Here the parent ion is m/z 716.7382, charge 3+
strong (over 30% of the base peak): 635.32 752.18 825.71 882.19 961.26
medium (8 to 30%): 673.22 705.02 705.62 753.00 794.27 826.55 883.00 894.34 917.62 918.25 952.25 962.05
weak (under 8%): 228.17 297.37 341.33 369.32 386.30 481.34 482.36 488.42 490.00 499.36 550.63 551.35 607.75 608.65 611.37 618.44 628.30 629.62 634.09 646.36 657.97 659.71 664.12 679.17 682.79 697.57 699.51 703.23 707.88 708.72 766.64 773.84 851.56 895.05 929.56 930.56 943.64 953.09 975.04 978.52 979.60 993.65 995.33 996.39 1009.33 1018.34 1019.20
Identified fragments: 993.65 is y9, 752.18 is y15(2+), 825.71 is y16(2+) +F, 882.19 is y17(2+) +I, 917.62 is y18(2+) +A, 961.26 is y19(2+) +S, 228.17 is b2 +LN, 386.30 is b4 +SA, 499.36 is b5 +I, 646.36 is b6 +F, 930.56 is b18(2+), 952.25 is y19-18(2+), 673.22 is y20-18(3+), 628.30 is b6-18, 635.32 is y6-17 or y19-18(3+)
Candidate: LNSAIFPGIQGGPLMHIIAAK (very strong)
Mass error: +0.1 ppm
Matched intensity: 57%
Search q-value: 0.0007
Neutral mass: 2147.193 Da

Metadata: The study covers Bathymodiolus thermophilus and Bathymodiolus azoricus. enzyme=trypsin. Fragment tolerance: 0.5 m/z.